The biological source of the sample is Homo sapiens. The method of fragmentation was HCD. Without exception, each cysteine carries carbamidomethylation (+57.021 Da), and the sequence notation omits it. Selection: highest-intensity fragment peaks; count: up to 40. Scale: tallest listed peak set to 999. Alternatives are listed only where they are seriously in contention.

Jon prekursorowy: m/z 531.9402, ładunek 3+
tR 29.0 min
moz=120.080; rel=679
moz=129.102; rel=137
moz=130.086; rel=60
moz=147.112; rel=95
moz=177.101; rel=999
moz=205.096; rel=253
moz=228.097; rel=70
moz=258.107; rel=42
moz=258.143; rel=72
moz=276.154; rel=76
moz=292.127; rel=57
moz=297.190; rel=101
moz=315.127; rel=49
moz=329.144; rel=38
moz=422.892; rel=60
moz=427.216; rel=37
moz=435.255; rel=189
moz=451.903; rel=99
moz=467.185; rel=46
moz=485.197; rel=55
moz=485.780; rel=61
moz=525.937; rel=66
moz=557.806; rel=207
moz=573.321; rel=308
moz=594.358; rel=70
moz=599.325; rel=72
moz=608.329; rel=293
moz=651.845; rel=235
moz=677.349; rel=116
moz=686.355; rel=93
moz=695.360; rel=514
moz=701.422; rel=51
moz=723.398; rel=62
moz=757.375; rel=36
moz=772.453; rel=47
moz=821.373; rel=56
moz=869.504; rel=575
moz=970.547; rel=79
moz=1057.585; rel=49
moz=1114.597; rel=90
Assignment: GFSSTGSTPAKPTVEK
Estimated confidence: high, 99%
Share of listed intensity explained: 88%; Bonds covered: 12 of 15; Species: Homo sapiens; Residues whose order the peaks leave open: G1-F2, P12-V14
Matched peaks:
- a2, 177.101
- immonium F, 120.080
- y8, 869.504
- y14^2+, 695.360
- y5, 573.321
- y12^2+, 608.329
- b2, 205.096
- y13^2+, 651.845
- y11^2+, 557.806
- y8^2+, 435.255
- y1-H2O, 129.102
- int PAK, 297.190
- y1, 147.112
- y14-H2O^2+, 686.355
- y11, 1114.597
- y9, 970.547
- y2, 276.154
- y2-H2O, 258.143
- y12-H2O^2+, 599.325
- int PAKPTV, 594.358
- precursor-H2O^3+, 525.937
- y9^2+, 485.780
- y1-NH3, 130.086
- b3, 292.127
- y6, 701.422
- y10, 1057.585
- y7, 772.453
- int PTVE, 427.216